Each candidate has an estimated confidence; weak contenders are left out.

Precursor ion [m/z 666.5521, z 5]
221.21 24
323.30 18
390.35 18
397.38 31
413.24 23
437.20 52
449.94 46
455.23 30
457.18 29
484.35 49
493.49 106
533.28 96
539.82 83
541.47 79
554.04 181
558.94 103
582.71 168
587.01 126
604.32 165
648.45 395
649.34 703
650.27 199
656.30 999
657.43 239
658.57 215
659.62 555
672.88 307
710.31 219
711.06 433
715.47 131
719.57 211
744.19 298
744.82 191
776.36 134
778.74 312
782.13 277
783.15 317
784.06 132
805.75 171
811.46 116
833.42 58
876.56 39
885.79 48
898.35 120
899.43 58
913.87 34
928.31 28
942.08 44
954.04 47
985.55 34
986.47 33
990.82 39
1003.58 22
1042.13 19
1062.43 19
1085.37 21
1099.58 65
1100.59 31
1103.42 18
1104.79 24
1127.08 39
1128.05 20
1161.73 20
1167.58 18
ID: SIVHPSYNSNTLNNDIMLIKLKSAAS(fo)LNSR 0.15; or SIVHPSYNSNTLNNDIMLIKLKSAASLNS(fo)R 0.15; or something unlisted 0.70
These differ only in where the modification sits.
Peak identities for the first candidate: y18+++ (672.88), y20+++ (744.19), y21+++ (782.13), y5 (604.32), b8 (898.35), y22+++ (811.46), b9++ (493.49), b10 (1099.58), b8 isotope (899.43), y8 (833.42), b4 (437.20), b8++ (449.94), b9 (985.55), b10 isotope (1100.59)

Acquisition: Organism(s): Arabidopsis thaliana. Peptides were produced with trypsin as the protease. Data were collected on LTQ Orbitrap Velos. The fragment scans are low resolution (about ±0.5 m/z).